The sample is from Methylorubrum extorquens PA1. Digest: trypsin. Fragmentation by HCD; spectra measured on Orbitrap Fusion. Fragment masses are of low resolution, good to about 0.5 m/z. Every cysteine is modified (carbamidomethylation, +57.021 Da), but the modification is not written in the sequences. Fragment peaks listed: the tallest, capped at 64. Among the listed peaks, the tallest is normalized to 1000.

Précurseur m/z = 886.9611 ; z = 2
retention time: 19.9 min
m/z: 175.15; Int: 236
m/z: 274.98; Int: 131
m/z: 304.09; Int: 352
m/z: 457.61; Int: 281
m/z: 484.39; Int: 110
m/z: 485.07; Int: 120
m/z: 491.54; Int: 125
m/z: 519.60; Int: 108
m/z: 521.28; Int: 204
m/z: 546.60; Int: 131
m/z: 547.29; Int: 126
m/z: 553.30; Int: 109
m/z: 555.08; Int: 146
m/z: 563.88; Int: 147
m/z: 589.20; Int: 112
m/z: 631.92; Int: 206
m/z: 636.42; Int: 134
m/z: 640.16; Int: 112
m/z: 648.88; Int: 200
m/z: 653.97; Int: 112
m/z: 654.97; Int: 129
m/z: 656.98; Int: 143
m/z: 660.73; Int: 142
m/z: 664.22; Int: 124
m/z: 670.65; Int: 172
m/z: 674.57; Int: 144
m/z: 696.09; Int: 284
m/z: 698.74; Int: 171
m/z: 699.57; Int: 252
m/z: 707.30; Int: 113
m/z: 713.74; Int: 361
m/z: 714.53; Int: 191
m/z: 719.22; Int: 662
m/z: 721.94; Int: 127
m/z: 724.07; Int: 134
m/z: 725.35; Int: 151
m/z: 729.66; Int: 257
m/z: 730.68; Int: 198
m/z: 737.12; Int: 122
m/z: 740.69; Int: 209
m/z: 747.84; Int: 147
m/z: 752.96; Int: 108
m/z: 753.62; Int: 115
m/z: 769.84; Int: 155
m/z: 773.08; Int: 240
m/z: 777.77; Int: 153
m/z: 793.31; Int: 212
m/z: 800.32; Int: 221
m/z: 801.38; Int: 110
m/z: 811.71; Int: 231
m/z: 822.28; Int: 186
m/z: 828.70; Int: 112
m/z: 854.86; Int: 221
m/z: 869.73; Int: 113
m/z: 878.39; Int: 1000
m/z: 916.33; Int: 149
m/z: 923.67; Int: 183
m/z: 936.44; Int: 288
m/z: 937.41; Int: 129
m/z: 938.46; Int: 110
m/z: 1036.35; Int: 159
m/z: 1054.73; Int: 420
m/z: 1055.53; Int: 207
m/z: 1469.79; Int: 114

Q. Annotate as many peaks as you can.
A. y1+ (175.15), y2+ (304.09), y9++ (546.60), b5+ (553.30), y6+ (719.22), prec-H2O++ (878.39), b9+ (1054.73), b9+ isotope (1055.53), b13+ (1469.79)

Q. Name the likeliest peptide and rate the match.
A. VLAIREEKDASQEER [secure, 98%]

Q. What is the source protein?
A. GlmU-like gene product (O30802), residues 158 to 172; number of other genes with the same peptide: 1.

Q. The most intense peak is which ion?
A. The ion prec-H2O++ accounts for m/z 878.39: the whole peptide after loss of water.

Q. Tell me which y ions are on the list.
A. y1, y2, y6 and y9.